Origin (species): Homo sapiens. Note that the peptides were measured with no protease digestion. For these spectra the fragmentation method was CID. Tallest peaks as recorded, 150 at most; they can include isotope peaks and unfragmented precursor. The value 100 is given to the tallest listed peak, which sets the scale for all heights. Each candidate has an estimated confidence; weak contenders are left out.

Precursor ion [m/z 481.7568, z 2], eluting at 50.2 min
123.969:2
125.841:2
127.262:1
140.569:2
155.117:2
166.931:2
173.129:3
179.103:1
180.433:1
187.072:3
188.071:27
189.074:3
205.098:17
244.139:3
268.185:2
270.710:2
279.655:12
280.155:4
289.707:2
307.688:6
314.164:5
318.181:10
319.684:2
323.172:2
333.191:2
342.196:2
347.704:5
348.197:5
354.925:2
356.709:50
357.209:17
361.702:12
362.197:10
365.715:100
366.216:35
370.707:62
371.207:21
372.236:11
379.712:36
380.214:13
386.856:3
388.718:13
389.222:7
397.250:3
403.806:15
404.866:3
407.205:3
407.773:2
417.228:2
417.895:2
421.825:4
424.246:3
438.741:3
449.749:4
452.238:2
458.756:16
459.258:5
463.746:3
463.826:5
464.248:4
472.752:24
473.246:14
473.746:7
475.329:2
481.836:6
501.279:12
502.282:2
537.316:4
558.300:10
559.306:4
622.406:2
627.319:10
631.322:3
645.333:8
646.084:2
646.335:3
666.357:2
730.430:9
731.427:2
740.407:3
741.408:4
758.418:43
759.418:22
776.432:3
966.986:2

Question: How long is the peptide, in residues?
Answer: It contains 8 residues.

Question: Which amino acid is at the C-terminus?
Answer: The residue is tryptophan (W).

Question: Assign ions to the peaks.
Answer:
ion	m/z
b7-H2O++	370.71
b7	758.42
b7++	379.71
precursor-H2O++	472.75
b7 iso1	759.42
b7-H2O++ iso1	371.21
y1	205.10
precursor-NH3++	473.25
b7++ iso1	380.21
b5++	279.66
b4	501.28
b3	372.24
y2	318.18
b5	558.30
b6-H2O	627.32
b6	645.33
precursor-NH3++ iso1	473.75
b6-H2O++	314.16
b5 iso1	559.31
b5++ iso1	280.16
b7-H2O	740.41
b6 iso1	646.34
int(EG)	187.07
b2	244.14
b4 iso1	502.28
b6++	323.17

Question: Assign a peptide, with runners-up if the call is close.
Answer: RSKEGSIW
Conf.: 99%

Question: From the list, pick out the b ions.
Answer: b2, b3, b4, b5, b6 and b7.

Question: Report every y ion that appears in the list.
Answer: y1 and y2.